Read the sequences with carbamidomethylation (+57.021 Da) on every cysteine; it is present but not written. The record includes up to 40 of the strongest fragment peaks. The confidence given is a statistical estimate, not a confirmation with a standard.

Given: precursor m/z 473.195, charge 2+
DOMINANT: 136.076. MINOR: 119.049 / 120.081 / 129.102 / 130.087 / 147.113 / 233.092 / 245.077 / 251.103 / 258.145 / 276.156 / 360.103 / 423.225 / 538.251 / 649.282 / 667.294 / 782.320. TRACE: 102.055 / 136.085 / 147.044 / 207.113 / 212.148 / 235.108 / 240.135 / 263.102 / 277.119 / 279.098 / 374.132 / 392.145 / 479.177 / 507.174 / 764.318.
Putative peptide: YDEDFEK - almost certain, 99%
Molecular formula: C42H56N8O17
Backbone bonds with an ion: 6 of 6
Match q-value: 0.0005
Organism: Clostridioides difficile
Interpreted peaks: 147.113 (y1), 276.156 (y2), 423.225 (y3), 538.251 (y4), 667.294 (y5), 782.320 (y6), 279.098 (b2), 129.102 (y1-H2O), 130.087 (y1-NH3), 258.145 (y2-H2O), 649.282 (y5-H2O), 251.103 (a2), 235.108 (internal-DF-CO), 245.077 (internal-DE), 263.102 (internal-DF), 277.119 (internal-FE), 360.103 (internal-DED), 374.132 (internal-EDF-H2O), 392.145 (internal-EDF), 507.174 (internal-DEDF), 102.055 (Imm-E), 120.081 (Imm-F), 136.076 (Imm-Y)

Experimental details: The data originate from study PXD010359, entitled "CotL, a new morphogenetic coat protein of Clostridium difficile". The sample derives from Clostridioides difficile 630. The protease here was trypsin. Instrument: Q Exactive HF, HCD.